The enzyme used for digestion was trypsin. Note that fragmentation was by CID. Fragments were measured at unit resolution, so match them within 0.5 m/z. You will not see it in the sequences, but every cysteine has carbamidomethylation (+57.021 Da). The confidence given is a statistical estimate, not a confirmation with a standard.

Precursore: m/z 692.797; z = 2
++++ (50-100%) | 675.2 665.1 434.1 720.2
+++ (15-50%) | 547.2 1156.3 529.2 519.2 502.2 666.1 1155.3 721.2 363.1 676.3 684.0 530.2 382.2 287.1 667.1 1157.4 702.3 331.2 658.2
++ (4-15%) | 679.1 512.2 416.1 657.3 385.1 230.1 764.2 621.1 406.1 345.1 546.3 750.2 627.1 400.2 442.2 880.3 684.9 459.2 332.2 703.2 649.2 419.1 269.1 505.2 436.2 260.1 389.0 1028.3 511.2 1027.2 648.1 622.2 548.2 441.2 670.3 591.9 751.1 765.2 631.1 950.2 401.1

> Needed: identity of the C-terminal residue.
N, that is, asparagine.

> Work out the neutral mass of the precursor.
Evaluating 2 × (m/z − 1.00728) gives 1383.579 Da.

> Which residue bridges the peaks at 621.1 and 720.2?
The gap is 99.1, which matches valine (V), residue mass 99.1.

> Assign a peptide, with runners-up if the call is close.
LTGYDAVCM[Oxidation]QPN - 0.99

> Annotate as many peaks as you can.
y2 = 230.1 | y4 = 505.2 | y5 = 665.1 | y6 = 764.2 | y8 = 950.2 | b6 = 621.1 | b7 = 720.2 | b8 = 880.3 | b9 = 1027.2 | b10 = 1155.3 | y5-NH3 = 648.1 | b7-H2O = 702.3 | y5 isotope = 666.1 | b7-H2O isotope = 703.2 | b7 isotope = 721.2 | y6 isotope = 765.2

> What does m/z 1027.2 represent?
That's b9 at m/z 1027.2, in other words the first 9 residues (LTGYDAVCM), charge 1+.